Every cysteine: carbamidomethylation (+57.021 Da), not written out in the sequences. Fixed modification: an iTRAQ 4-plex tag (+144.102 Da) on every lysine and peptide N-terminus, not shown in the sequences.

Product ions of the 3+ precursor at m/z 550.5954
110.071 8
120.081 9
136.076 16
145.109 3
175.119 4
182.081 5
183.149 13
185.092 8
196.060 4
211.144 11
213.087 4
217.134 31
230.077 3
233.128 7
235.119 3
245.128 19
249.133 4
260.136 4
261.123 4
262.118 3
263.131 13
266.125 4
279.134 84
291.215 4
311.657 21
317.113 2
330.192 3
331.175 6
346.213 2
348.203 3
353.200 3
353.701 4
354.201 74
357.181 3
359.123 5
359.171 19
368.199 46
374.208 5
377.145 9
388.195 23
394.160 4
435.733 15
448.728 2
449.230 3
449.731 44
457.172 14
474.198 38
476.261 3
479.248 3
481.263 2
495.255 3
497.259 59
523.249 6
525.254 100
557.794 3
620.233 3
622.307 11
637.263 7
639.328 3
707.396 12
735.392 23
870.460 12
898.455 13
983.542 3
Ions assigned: y1 +Y at 182.08; y2 +P at 279.13; y3 +D at 394.16; b1 +D at 260.14; b2 +A at 331.18; b3 +G at 388.20; b4 +H at 525.25; b4^2+ at 263.13; b5 +P at 622.31; b5^2+ at 311.66; b6 +L at 735.39; b6^2+ at 368.20; b7 +Y at 898.46; b7^2+ at 449.73; y2-H2O at 261.12; y5-H2O at 637.26; a4 at 497.26; a6 at 707.40; a7 at 870.46; int PL-CO at 183.15; int DP-CO at 185.09; int PL at 211.14; int DP at 213.09; int PF-CO at 217.13; int ND at 230.08; int HP at 235.12; int PF at 245.13; int FN at 262.12; int AGH at 266.13; int HPL at 348.20; int PFN at 359.17; int PLY at 374.21; int FND at 377.15; int PFND at 474.20; imm H at 110.07; imm F at 120.08; imm Y at 136.08; tag ion at 145.11
ID: DAGHPLYPFNDPY
Match probability: 99%
Mods: only the fixed ones | Calculated mass: 1648.7644 Da | Matched intensity: 79% | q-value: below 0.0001 | From protein: Aldo-keto reductase family 1 member A1 (Akr1a1, Q9JII6) | Position in protein: 313-325 | Organism: Mus musculus | Measured neutral mass: 1648.764 Da

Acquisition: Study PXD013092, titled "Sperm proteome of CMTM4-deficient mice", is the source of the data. Taxon: Mus musculus. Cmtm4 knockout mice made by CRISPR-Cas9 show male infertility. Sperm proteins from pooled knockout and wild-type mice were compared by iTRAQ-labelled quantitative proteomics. The sample: material: sperm; itraq mix: Cmtm4 knockout and wild type. Proteins were proteolysed with trypsin. Source instrument: Q Exactive.